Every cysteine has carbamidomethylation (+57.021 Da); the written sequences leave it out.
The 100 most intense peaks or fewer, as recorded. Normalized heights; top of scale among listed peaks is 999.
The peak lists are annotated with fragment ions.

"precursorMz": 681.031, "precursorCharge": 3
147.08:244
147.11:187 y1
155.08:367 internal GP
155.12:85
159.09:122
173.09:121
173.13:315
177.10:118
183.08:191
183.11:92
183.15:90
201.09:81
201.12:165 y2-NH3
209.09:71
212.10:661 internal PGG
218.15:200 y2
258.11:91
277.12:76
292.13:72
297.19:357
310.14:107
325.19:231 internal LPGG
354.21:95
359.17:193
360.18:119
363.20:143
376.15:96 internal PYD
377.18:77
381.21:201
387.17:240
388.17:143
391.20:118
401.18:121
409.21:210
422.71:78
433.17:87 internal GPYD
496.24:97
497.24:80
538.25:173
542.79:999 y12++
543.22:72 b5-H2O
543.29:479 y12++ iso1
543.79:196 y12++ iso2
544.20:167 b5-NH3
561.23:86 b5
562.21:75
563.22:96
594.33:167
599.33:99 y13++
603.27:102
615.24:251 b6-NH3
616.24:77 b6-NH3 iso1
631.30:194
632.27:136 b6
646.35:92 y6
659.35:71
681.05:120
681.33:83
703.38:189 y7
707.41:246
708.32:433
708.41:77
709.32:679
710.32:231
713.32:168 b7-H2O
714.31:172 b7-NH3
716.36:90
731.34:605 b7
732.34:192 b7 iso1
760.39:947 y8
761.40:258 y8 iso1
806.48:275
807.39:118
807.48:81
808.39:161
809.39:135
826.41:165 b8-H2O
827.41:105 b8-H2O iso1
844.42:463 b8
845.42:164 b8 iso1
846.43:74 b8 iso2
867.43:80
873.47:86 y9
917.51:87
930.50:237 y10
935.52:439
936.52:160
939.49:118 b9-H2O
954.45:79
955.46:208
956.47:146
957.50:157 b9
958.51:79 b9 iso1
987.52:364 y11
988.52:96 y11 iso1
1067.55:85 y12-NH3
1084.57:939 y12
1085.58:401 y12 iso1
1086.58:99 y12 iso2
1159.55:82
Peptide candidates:
1. QGPYDAVILPGGLGGSNNLAK [confident, 99%]
Mods: none
Molecular formula: C90H145N25O29
Calculated monoisotopic mass: 2040.0640 Da
Share of listed intensity explained: 54%
Bond coverage: 13 of 20
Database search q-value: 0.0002

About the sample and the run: Species sampled: Porites lobata. Sample conditions: material: coral fragment; extract: host S9 post-mitochondrial protein fraction, tryptic digest. The protein sample was treated with trypsin for digestion. Instrument used: Q Exactive. Fragmentation used: HCD.